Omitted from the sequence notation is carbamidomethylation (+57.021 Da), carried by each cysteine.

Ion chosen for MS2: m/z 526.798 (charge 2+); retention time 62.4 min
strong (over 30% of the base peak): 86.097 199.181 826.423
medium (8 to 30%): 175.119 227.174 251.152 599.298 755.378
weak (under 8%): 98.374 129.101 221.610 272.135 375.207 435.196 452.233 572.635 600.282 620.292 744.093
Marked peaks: L/I immonium (86.097) | a2+ (199.181) | y7+ (826.423) | b2+ (227.174) | y4+ (599.298) | y1+ (175.119) | y6+ (755.378) | y3+ (452.233) | y3-NH3+ (435.196) | y2-NH3+ (272.135)
Proposed sequence: LIAGVFYNR [99%]
Mods: none
Formula: C50H77N13O12
Theoretical neutral mass: 1051.5815 Da
Share of listed intensity explained: 86%
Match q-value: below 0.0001
Species: Streptococcus pneumoniae
Observed mass: 1051.581 Da
Order taken from the database: G4-V5, Y7-N8

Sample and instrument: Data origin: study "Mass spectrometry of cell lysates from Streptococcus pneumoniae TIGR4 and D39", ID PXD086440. The study's record names Streptococcus pneumoniae TIGR4 and Streptococcus pneumoniae D39. Filtered lysates separated on Superdex 75 SEC; fractions 4-5 concentrated (10 kDa cutoff), run on 12% SDS-PAGE, Coomassie-stained bands excised and trypsin-digested; LC-MS/MS on Q Exactive HF. Experimental condition: strain: TIGR4; genotype: wild type; material: cell lysate; extract: size-exclusion fractions 4-5, >10 kDa, SDS-PAGE band. Digestion of the proteins employed trypsin. The instrument used was Q Exactive HF.